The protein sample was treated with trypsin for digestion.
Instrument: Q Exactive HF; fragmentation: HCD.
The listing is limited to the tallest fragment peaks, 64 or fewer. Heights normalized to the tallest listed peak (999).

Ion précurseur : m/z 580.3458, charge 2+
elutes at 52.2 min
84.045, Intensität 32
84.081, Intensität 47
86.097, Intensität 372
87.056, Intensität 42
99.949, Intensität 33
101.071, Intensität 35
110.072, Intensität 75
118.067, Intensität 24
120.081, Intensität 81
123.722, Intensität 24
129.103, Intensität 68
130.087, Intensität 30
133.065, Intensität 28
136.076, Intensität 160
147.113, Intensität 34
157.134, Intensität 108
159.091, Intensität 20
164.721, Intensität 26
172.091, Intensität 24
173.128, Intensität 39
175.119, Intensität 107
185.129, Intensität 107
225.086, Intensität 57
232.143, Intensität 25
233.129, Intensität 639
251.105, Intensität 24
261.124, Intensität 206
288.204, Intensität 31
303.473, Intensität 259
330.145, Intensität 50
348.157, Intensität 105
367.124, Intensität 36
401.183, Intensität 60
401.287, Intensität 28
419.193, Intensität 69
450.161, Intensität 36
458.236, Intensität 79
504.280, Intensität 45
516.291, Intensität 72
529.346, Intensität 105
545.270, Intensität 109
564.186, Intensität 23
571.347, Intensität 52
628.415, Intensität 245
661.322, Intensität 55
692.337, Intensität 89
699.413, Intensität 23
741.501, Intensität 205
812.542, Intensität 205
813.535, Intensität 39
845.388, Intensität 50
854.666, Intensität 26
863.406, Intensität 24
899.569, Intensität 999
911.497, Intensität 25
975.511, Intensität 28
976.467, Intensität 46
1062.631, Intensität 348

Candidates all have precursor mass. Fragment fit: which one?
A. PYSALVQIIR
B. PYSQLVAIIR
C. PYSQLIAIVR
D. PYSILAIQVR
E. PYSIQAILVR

Candidate A: PYSALVQIIR. b and y ions with a match: 12 for A, 8 for B, 6 for C, 6 for D and 6 for E.

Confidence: secure, 99%
Fragment assignments:
175.119,y1 +R
288.204,y2 +I
401.287,y3 +I
529.346,y4 +Q
628.415,y5 +V
741.501,y6 +L
812.542,y7 +A
899.569,y8 +S
1062.631,y9 +Y
261.124,b2 +PY
348.157,b3 +S
419.193,b4 +A
330.145,b3-H2O
401.183,b4-H2O
233.129,a2
571.347,p-H2O++
157.134,AL-CO internal
185.129,AL internal
251.105,YS internal
84.045,Q-NH3 immonium
86.097,L/I immonium
101.071,Q immonium
136.076,Y immonium